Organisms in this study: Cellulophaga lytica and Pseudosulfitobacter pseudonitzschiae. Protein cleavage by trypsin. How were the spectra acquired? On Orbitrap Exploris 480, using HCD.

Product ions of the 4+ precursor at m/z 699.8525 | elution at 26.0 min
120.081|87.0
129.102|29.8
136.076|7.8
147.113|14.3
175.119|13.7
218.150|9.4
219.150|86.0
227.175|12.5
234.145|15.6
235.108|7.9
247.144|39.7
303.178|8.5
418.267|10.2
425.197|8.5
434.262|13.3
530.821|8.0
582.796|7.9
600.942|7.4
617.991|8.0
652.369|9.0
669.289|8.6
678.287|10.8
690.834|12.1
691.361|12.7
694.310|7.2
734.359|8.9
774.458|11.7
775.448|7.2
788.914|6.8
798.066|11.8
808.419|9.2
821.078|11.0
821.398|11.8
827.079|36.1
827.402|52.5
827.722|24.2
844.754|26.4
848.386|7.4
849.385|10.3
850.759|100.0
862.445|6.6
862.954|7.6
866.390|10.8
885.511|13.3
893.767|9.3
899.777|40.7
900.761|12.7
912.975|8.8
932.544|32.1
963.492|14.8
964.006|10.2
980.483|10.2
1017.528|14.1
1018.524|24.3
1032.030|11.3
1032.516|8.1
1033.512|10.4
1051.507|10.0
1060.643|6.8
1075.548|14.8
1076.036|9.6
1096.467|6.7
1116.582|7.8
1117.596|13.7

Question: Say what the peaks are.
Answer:
147.113	y1 +K
234.145	y2 +S
434.262	y4 +SL
774.458	y8
932.544	y10 +GT
1060.643	y11 +K
530.821	y11^2+
652.369	y13^2+ +NE
788.914	y16^2+ +GTD
862.445	y17^2+ +F
912.975	y18^2+ +T
963.492	y19^2+ +T
1032.030	y20^2+ +H
1075.548	y21^2+ +S
798.066	y23^3+ +NQ
827.079	y24^3+ +S
850.759	y25^3+ +A
899.777	y26^3+ +F
247.144	b2 +VF
734.359	b7
129.102	y1-18
219.150	a2
120.081	imm. F
862.954	y17^2+ M+1

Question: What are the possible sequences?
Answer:
1) VFASNQSHTTFGTDNEKGTGLGISLSK (0.99)

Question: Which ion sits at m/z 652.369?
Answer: m/z 652.369 corresponds to y13^2+, i.e. the last 13 residues (NEKGTGLGISLSK), charge 2+.

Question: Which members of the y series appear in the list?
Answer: y1, y2, y4, y8, y10, y11, y13, y16, y17, y18, y19, y20, y21, y23, y24, y25 and y26.